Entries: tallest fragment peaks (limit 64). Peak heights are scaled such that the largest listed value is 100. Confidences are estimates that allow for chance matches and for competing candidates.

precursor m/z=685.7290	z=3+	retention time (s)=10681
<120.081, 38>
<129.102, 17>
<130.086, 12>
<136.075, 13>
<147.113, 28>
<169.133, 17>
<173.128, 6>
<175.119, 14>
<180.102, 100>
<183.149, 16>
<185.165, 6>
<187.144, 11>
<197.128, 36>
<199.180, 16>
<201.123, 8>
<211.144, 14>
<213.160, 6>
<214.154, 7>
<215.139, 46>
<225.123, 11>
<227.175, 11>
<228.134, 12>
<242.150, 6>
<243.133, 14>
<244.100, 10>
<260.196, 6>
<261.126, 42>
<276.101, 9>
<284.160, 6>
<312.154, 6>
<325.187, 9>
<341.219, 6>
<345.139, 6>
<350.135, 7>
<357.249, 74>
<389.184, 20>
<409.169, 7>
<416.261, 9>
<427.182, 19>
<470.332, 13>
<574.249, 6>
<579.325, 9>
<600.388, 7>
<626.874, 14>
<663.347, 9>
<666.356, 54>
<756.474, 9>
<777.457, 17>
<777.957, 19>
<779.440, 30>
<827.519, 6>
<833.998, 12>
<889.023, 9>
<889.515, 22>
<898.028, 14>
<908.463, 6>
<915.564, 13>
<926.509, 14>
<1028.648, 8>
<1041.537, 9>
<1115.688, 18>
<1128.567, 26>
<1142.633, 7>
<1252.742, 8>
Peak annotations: 147.113 y1, 260.196 y2, 357.249 y3, 470.332 y4, 915.564 y8, 1028.648 y9, 1115.688 y10, 1252.742 y11, 626.874 y11^2+, 777.457 y14^2+, 833.998 y15^2+, 898.028 y16^2+, 261.126 b2, 389.184 b3, 663.347 b12^2+, 129.102 y1-H2O, 130.086 y1-NH3, 889.023 y16-H2O^2+, 889.515 y16-NH3^2+, 197.128 b2-CH4SO, 325.187 b3-CH4SO, 120.081 imm F, 777.957 y14^2+ isotope
Shortlist:
1. LM[Oxidation]QITSLHSLNAFLLPIK (99%)
Mods: oxidation on M2; Error: +2.6 ppm; Matched intensity: 43%; Cleavages seen: 12 of 17; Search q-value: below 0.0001; Protein: GMP synthase [glutamine-hydrolyzing] (GMPS, P49915); Location: 498-515; Observed mass: 2054.165 Da

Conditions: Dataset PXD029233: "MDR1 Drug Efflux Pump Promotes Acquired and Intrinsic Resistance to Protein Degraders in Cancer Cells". Biological source: Homo sapiens. Recorded for this sample: strain: SUM159; material: cancer cells; resistance: MZ1-resistant; extract: total proteome. Proteins were digested with trypsin. The spectra were recorded with HCD fragmentation.